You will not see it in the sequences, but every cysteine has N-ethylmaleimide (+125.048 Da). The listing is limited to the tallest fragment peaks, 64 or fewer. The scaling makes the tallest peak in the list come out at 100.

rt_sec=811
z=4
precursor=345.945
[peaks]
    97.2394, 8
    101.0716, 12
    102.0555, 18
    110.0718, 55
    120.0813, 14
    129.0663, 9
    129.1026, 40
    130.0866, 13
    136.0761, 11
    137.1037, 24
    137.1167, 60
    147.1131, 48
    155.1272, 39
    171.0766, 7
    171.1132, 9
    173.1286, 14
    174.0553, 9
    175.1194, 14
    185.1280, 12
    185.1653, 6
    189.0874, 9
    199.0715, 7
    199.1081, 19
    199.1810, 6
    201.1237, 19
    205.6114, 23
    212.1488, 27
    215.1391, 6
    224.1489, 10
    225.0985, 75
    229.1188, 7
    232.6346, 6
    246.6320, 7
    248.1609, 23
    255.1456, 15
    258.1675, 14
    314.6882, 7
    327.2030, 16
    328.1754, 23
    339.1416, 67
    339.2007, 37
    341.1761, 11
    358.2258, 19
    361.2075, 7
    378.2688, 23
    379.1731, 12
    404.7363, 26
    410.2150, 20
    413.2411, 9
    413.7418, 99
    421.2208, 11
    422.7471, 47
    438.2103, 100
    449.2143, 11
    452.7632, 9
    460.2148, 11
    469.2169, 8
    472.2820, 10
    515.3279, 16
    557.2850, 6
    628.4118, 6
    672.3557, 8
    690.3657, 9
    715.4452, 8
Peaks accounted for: 102.0555 imm E, 110.0718 imm H, 137.1167 y1-H2O, 155.1272 y1, 173.1286 internal SL-CO, 201.1237 internal SL, 224.1489 internal SK[+8.0142], 225.0985 b2, 229.1188 internal VE, 258.1675 y4^2+, 339.1416 b3, 358.2258 y6^2+, 361.2075 internal HSK[+8.0142], 378.2688 y3, 410.2150 a4, 413.7418 y7-H2O^2+, 422.7471 y7^2+, 438.2103 b4, 472.2820 y8^2+, 515.3279 y4, 628.4118 y5, 715.4452 y6
Hits: {"SHNVVESLHSK[+8.0142]K[+8.0142]": 0.99}
Modifications: a heavy SILAC label on K11 and a heavy SILAC label on K12; Formula: C46[13C]12H97N15[15N]4O19; Theoretical neutral mass: 1379.7492 Da; Bond coverage: 9 of 11; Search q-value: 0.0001; Neutral mass: 1379.751 Da

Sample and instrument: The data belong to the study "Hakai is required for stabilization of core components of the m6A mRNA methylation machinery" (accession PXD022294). Source organism: Drosophila melanogaster. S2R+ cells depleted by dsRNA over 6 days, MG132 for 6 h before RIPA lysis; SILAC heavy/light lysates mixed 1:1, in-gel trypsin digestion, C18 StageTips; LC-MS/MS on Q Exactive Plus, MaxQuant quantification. Sample conditions: strain: S2R+; material: cells; silac mix: Hakai knockdown (heavy) vs lacZ control knockdown (light), forward. Protease for the digest: trypsin. Recorded with HCD fragmentation (instrument: Q Exactive Plus).